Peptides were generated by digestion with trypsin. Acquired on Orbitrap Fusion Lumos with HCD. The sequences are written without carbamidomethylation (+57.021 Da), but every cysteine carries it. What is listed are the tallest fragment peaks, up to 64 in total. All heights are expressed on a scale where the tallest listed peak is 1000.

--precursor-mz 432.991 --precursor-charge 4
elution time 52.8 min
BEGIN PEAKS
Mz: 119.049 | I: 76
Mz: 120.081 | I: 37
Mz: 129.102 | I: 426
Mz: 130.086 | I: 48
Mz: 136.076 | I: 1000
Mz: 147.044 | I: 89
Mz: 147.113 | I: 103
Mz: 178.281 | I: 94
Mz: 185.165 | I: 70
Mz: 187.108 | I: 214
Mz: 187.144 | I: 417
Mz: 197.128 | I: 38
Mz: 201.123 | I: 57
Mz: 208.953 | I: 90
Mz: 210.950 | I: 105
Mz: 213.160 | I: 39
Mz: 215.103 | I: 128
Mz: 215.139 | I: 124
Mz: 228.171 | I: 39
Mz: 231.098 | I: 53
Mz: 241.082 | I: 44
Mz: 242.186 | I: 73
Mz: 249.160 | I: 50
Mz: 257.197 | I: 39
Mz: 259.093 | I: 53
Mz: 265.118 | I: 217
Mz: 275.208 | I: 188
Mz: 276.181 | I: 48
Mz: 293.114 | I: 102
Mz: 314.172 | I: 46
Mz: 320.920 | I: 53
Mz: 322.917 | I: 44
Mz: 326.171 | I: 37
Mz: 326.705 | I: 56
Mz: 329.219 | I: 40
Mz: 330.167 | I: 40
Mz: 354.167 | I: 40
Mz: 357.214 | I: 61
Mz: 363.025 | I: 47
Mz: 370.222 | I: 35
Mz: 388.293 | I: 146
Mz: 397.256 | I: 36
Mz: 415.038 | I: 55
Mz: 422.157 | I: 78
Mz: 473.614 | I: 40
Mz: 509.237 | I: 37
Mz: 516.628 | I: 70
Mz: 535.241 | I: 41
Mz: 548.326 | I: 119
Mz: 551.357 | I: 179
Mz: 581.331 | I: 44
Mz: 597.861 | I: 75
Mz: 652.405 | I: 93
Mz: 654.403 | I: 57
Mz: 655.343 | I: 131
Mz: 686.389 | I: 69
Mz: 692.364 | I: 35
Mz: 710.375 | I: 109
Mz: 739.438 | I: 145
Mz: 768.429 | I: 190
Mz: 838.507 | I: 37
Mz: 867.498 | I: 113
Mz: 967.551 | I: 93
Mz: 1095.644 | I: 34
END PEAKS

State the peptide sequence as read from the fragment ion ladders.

Precursor m/z 432.991 at 4+ works out to 1727.935 Da neutral mass.

We read the y series from the C-terminus, starting from water plus a proton (19.018):
y1 147.113: +128.095 = K
y2 275.208: +128.095 = K
y3 388.293: +113.085 = L/I
y4 551.357: +163.064 = Y
y5 652.405: +101.048 = T
y6 739.438: +87.033 = S
y7 838.507: +99.069 = V
y8 967.551: +129.044 = E
y9 1095.644: +128.093 = K
End of the y ladder to MH+: 633.30 = an open gap

Here is the b series, read from the N-terminus and starting from a proton (1.007):
b2 293.114: +292.107 = possibly E + Y
b3 422.157: +129.043 = E
b4 535.241: +113.084 = L/I

b 535.241 plus y 1095.644 differs from the neutral mass plus two protons by 99.06 = V

Reading, N- to C-terminus: <gap 292.107>ELVKEVSTYLKK (unresolved stretches are given as masses). Leu and Ile weigh the same, so both are written L.

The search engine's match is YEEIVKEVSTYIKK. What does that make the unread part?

292.107 = YE (calculated 292.106)
Peptide mass: 1727.935 Da (calculated).

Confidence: 99%
Fragment annotation: [(147.11, "y1+"), (275.21, "y2+"), (388.29, "y3+"), (551.36, "y4+"), (276.18, "y4++"), (652.41, "y5+"), (326.71, "y5++"), (739.44, "y6+"), (370.22, "y6++"), (838.51, "y7+"), (967.55, "y8+"), (1095.64, "y9+"), (548.33, "y9++"), (597.86, "y10++"), (654.40, "y11++"), (293.11, "b2+"), (422.16, "b3+"), (535.24, "b4+"), (129.10, "y1-H2O+"), (130.09, "y1-NH3+"), (257.20, "y2-H2O+"), (265.12, "a2+"), (185.17, "internal IV-CO"), (187.11, "internal VS"), (213.16, "internal IV"), (228.17, "internal VK"), (231.10, "internal EE-CO"), (241.08, "internal EE-H2O"), (242.19, "internal IK"), (259.09, "internal EE"), (357.21, "internal VKE"), (136.08, "immonium Y")]